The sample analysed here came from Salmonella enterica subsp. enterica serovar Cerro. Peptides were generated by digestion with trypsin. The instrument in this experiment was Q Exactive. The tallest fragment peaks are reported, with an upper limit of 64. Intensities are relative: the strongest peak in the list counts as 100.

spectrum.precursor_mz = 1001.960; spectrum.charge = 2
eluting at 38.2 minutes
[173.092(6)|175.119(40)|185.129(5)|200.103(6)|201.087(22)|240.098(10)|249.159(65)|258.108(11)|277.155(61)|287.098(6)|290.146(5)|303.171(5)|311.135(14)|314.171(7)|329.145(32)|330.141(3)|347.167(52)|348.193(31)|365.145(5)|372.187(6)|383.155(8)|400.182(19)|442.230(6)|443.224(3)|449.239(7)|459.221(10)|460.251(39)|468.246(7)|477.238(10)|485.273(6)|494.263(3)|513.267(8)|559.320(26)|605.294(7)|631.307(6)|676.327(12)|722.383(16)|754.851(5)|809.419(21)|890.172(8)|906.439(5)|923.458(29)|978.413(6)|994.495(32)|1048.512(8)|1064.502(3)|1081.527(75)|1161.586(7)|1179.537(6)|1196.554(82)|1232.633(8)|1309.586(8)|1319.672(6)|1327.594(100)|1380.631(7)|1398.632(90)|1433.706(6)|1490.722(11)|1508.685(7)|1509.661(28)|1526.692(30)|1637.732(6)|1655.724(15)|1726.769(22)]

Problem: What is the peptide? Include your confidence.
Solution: YLAEQAMDSANSYVIGDR
Assignment confidence: 99%

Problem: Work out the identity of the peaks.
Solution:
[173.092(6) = int AE-CO|175.119(40) = y1|185.129(5) = int LA|200.103(6) = int QA|201.087(22) = int AE|240.098(10) = int EQ-H2O|249.159(65) = a2|258.108(11) = int EQ|277.155(61) = b2|287.098(6) = unassigned|290.146(5) = y2|303.171(5) = unassigned|311.135(14) = int AEQ-H2O|314.171(7) = int LAE|329.145(32) = int AEQ|330.141(3) = y3-NH3|347.167(52) = y3|348.193(31) = b3|365.145(5) = int NSY|372.187(6) = unassigned|383.155(8) = unassigned|400.182(19) = int AEQA|442.230(6) = int LAEQ|443.224(3) = y4-NH3|449.239(7) = a4|459.221(10) = b4-H2O|460.251(39) = y4|468.246(7) = unassigned|477.238(10) = b4|485.273(6) = unassigned|494.263(3) = unassigned|513.267(8) = unassigned|559.320(26) = y5|605.294(7) = b5|631.307(6) = unassigned|676.327(12) = b6|722.383(16) = y6|754.851(5) = unassigned|809.419(21) = y7|890.172(8) = unassigned|906.439(5) = y8-NH3|923.458(29) = y8|978.413(6) = unassigned|994.495(32) = y9|1048.512(8) = unassigned|1064.502(3) = y10-NH3|1081.527(75) = y10|1161.586(7) = unassigned|1179.537(6) = y11-NH3|1196.554(82) = y11|1232.633(8) = unassigned|1309.586(8) = y12-H2O|1319.672(6) = unassigned|1327.594(100) = y12|1380.631(7) = y13-H2O|1398.632(90) = y13|1433.706(6) = unassigned|1490.722(11) = unassigned|1508.685(7) = y14-H2O|1509.661(28) = y14-NH3|1526.692(30) = y14|1637.732(6) = y15-H2O|1655.724(15) = y15|1726.769(22) = y16]